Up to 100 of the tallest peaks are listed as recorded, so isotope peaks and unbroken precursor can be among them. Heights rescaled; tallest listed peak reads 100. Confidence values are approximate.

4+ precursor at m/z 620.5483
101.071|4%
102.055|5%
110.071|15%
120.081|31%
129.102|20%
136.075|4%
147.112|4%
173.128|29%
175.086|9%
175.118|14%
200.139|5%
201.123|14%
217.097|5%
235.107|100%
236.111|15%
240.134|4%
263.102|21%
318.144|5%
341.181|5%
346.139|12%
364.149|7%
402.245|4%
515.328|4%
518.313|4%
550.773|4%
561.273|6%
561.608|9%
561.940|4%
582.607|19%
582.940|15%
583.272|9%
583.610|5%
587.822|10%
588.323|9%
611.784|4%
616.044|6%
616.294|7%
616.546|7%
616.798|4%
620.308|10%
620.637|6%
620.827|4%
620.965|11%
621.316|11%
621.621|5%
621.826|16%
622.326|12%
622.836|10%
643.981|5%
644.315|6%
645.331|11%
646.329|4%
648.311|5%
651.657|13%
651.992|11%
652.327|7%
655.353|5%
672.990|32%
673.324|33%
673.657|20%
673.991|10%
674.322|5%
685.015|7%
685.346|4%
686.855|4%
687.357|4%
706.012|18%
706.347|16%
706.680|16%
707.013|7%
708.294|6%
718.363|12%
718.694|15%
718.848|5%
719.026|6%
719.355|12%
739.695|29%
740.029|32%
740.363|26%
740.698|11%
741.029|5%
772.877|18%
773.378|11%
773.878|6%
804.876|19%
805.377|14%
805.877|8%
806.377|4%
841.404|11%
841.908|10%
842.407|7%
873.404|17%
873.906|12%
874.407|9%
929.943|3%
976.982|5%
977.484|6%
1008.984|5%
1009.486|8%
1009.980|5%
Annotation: 175.118 (y1 +R), 518.313 (y4 +VIM), 587.822 (y9++), 645.331 (y10++ +D), 718.848 (y11++ +M(ox)), 804.876 (y13++ +GD), 873.404 (y14++ +H), 582.607 (y14+++), 929.943 (y15++ +L), 643.981 (y16+++ +A), 1008.984 (y17++ +S), 672.990 (y17+++), 706.012 (y18+++ +V), 739.695 (y19+++ +T), 263.102 (b2 +DF), 364.149 (b3 +T), 686.855 (y11-CH4SO++), 772.877 (y13-CH4SO++), 841.404 (y14-CH4SO++), 976.982 (y17-CH4SO++), 346.139 (b3-H2O), 708.294 (b13-H2O++), 235.107 (a2), 616.044 (p-H2O++++), 173.128 (internal TV-CO), 201.123 (internal TV), 101.071 (Q immonium), 102.055 (E immonium), 110.071 (H immonium), 120.081 (F immonium), 236.111 (a2 iso1), 582.940 (y14+++ iso1), 583.272 (y14+++ iso2), 583.610 (y14+++ iso3), 588.323 (y9++ iso1), 616.294 (p-H2O++++ iso1), 616.546 (p-H2O++++ iso2), 616.798 (p-H2O++++ iso3), 644.315 (y16+++ iso1), 673.324 (y17+++ iso1), 673.657 (y17+++ iso2), 673.991 (y17+++ iso3), 687.357 (y11-CH4SO++ iso1), 706.347 (y18+++ iso1), 706.680 (y18+++ iso2), 707.013 (y18+++ iso3), 740.029 (y19+++ iso1), 740.363 (y19+++ iso2), 740.698 (y19+++ iso3), 773.378 (y13-CH4SO++ iso1), 773.878 (y13-CH4SO++ iso2), 805.377 (y13++ iso1), 805.877 (y13++ iso2), 806.377 (y13++ iso3), 841.908 (y14-CH4SO++ iso1), 842.407 (y14-CH4SO++ iso2), 873.906 (y14++ iso1), 874.407 (y14++ iso2), 977.484 (y17-CH4SO++ iso1), 1009.486 (y17++ iso1), 1009.980 (y17++ iso2)
Peptide call: DFTVSALHGDM(ox)DQKERDVIMR
Est. probability: 99%
Modified residues: oxidation on M11
Molecular formula: C103H167N31O36S2
Monoisotopic mass: 2478.1631 Da
Mass error: +0.4 ppm
Intensity explained: 74%
Bond coverage: 12 of 20
Source protein: Eukaryotic initiation factor 4A-II (EIF4A2, Q14240)
Organism: Homo sapiens
Neutral mass: 2478.164 Da

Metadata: The sample under study is from Homo sapiens. Proteolysis: trypsin. Frag. method: HCD.